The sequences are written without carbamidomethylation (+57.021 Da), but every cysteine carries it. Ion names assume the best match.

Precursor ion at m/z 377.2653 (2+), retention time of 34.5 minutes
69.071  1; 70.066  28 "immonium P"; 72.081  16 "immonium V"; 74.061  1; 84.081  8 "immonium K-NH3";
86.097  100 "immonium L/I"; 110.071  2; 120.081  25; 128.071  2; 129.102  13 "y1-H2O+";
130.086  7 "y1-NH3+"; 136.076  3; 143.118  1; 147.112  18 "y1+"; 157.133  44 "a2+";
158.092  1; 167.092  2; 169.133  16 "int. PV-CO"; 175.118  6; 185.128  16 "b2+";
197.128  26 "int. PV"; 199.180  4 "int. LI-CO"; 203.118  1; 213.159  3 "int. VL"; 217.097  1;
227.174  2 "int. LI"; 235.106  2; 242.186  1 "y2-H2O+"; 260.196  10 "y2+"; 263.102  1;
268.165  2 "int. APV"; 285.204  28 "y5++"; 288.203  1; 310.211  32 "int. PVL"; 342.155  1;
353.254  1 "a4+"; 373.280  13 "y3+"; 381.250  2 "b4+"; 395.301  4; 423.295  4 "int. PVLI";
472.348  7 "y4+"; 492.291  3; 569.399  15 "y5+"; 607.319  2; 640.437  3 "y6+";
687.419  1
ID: LAPVLIK
Probability correct: 0.99
PTMs: none; Chemical formula: C37H68N8O8; Calculated mass: 752.5160 Da; Precursor mass error: +0.0 ppm; Matched intensity: 87%; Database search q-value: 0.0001; From protein: Glycylpeptide N-tetradecanoyltransferase (PTTT1_LOCUS19578, A0A8J9S5Q2)

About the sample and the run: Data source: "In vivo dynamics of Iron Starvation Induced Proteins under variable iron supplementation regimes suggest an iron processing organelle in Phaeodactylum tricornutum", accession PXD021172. Derived from Phaeodactylum tricornutum. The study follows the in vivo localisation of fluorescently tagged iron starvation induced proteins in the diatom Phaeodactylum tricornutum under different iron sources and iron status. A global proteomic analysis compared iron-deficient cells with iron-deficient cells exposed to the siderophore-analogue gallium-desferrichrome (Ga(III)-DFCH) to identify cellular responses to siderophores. Sample conditions: material: cells. Peptides were generated by digestion with trypsin. MS used: Q Exactive Plus.